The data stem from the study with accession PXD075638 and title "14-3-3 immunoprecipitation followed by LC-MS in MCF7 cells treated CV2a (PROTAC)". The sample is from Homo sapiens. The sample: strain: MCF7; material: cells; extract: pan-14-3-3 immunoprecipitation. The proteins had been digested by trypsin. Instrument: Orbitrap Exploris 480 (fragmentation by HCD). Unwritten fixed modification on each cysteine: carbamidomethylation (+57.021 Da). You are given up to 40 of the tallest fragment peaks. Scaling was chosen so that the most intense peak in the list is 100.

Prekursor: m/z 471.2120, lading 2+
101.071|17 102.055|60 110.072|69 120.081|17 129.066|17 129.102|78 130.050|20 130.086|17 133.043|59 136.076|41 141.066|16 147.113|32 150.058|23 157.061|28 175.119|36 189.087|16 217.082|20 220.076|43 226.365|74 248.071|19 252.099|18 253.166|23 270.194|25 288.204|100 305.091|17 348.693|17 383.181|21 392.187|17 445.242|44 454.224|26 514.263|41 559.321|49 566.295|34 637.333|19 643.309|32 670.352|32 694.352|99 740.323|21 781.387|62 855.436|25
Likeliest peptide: CSGAYDLR - very strong, 99%
Molecular formula: C38H60N12O14S
Bond coverage: 6 of 7
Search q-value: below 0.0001
From protein: E3 ubiquitin-protein ligase MIB1 (MIB1, Q86YT6)
Organism: Homo sapiens
Observed mass: 940.409 Da
Ion assignments: 288.204 is y(2), 694.352 is y(6), 781.387 is y(7), 133.043 is a(1), 220.076 is a(2), 136.076 is imm Y, 175.119 is y(1), 566.295 is y(4), 270.194 is y(2)-H2O, 248.071 is b(2), 637.333 is y(5), 305.091 is b(3)